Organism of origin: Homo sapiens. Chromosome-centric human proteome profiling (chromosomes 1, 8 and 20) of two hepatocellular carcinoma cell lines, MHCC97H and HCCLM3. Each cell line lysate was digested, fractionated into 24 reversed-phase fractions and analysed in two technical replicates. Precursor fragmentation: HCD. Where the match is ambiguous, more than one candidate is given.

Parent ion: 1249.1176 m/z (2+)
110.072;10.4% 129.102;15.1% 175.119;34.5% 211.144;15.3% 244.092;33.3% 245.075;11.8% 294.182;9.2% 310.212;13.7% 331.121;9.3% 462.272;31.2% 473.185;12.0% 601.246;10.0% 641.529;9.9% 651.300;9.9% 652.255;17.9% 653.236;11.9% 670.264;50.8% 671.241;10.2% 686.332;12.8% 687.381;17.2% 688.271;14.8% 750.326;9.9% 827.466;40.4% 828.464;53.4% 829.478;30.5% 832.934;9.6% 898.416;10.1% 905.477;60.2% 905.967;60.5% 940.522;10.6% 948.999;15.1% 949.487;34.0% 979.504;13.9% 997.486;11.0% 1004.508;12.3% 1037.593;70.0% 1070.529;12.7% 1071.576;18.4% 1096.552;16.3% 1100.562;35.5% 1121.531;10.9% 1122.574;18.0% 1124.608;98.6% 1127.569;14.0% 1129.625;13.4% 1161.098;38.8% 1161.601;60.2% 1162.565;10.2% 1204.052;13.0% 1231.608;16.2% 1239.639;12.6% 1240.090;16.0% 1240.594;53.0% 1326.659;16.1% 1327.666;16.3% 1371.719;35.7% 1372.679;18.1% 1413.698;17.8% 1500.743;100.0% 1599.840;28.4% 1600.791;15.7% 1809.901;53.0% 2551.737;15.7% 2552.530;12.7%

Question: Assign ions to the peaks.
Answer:
m/z 294.182: y2
m/z 462.272: y4
m/z 687.381: y6
m/z 940.522: y8
m/z 1037.593: y9
m/z 1124.608: y10
m/z 1239.639: y11
m/z 1326.659: y12
m/z 1413.698: y13
m/z 1500.743: y14
m/z 1599.840: y15
m/z 905.477: y17^2+
m/z 948.999: y18^2+
m/z 1070.529: y20^2+
m/z 245.075: b2
m/z 473.185: b4
m/z 601.246: b5
m/z 688.271: b6
m/z 898.416: b8
m/z 997.486: b9
m/z 129.102: y1-18
m/z 1004.508: y19-17^2+
m/z 670.264: b6-18
m/z 671.241: b6-17
m/z 1240.090: precursor-18^2+
m/z 1240.594: precursor-17^2+
m/z 211.144: int PL
m/z 244.092: int DQ
m/z 310.212: int PLV
m/z 331.121: int DQS
m/z 1327.666: y12 iso1

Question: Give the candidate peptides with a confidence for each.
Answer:
1. EDLDQSPLVSSSDSPPRPQPAFK [99%]

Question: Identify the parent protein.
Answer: Reticulon-4 (RTN4, Q9NQC3), residues 2 to 24.

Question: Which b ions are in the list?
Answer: b2, b4, b5, b6, b8 and b9.

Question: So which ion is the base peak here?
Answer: That peak, m/z 1500.743, is y14: the last 14 residues (SSSDSPPRPQPAFK), charge 1+.